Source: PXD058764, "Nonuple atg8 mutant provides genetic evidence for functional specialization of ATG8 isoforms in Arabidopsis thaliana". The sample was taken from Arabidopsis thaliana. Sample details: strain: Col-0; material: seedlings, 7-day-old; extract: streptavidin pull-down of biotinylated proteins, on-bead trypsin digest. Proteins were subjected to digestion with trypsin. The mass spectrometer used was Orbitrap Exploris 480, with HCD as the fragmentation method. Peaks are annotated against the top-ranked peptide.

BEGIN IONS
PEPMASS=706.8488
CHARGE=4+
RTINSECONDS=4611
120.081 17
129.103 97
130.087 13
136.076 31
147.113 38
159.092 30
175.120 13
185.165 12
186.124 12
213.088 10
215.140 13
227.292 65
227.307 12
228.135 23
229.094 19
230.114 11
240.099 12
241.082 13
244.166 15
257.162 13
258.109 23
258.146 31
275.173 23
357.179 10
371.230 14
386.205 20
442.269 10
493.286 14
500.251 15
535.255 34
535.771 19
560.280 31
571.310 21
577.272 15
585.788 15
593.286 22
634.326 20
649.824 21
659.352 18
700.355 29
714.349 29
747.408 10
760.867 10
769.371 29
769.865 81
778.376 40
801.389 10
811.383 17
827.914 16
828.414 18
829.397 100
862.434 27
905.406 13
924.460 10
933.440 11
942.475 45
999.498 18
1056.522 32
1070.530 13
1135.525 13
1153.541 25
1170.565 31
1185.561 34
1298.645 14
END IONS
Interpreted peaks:
147.113,y1
275.173,y2
535.255,y4
634.326,y5
747.408,y6
862.434,y7
999.498,y8
500.251,y8 2+
1070.530,y9
535.771,y9 2+
1185.561,y10
593.286,y10 2+
1298.645,y11
649.824,y11 2+
714.349,y12 2+
778.376,y13 2+
827.914,y14 2+
371.230,b3
442.269,b4
571.310,b5
700.355,b6
829.397,b7
942.475,b8
1056.522,b9
1170.565,b10
585.788,b10 2+
129.103,y1-H2O
130.087,y1-NH3
257.162,y2-H2O
258.146,y2-NH3
386.205,y3-H2O
769.371,y13-H2O 2+
769.865,y13-NH3 2+
933.440,y16-NH3 2+
811.383,b7-H2O
924.460,b8-H2O
1153.541,b10-NH3
577.272,b10-NH3 2+
228.135,int LN
229.094,int NN
230.114,int QE-CO
240.099,int QE-H2O
258.109,int QE
357.179,int ELN
828.414,y14 2+ M+1
Call: KLEAEEELNNVQEIDAHDIVMEQK
Reliability: 99%
PTMs: none; Chemical formula: C119H194N32O45S; Monoisotopic mass: 2823.3597 Da; Matched intensity: 77%; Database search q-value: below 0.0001; Neutral mass: 2823.366 Da; Stretches of unproven order: K1-E3, M21-E22